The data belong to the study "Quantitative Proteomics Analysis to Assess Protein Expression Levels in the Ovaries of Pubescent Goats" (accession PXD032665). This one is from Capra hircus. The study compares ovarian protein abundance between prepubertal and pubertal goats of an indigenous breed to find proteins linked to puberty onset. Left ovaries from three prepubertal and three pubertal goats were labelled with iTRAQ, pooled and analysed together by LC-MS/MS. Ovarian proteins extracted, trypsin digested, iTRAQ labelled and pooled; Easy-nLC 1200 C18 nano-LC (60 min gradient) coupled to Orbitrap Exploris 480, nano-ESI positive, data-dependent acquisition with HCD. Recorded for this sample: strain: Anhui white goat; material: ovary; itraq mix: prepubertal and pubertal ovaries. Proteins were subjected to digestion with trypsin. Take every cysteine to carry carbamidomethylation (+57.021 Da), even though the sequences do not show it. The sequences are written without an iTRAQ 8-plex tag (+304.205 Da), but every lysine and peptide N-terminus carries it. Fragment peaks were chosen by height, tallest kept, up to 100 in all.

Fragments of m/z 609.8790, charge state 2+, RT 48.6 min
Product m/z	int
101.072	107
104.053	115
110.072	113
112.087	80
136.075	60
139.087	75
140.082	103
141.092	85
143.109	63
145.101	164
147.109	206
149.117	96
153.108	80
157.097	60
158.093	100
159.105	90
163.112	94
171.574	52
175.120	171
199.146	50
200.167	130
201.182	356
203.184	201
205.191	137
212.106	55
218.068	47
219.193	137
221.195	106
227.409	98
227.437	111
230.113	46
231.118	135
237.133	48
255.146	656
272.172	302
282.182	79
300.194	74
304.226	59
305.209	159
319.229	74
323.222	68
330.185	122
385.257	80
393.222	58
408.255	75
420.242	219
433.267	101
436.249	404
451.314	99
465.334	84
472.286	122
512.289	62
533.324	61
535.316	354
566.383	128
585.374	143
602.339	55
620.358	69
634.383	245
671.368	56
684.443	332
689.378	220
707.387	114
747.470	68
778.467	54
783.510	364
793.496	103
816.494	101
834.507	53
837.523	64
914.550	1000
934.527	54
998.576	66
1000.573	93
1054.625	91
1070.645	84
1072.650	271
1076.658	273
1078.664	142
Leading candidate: MVVLSLPR (firm)
Theoretical neutral mass: 1217.7473 Da
Matched intensity: 35%
Bond coverage: 7 of 7
Neutral mass: 1217.743 Da
Residues whose order the peaks leave open: none
Peak annotations: 104.053 (immonium M); 112.087 (immonium R-NH3); 158.093 (y1-NH3); 175.120 (y1); 255.146 (y2-NH3); 272.172 (y2); 282.182 (internal VLS-H2O); 300.194 (internal VLS); 385.257 (y3); 408.255 (a1); 436.249 (b1); 472.286 (y4); 535.316 (b2); 585.374 (y5); 634.383 (b3); 684.443 (y6); 747.470 (b4); 783.510 (y7); 816.494 (b5-H2O); 834.507 (b5)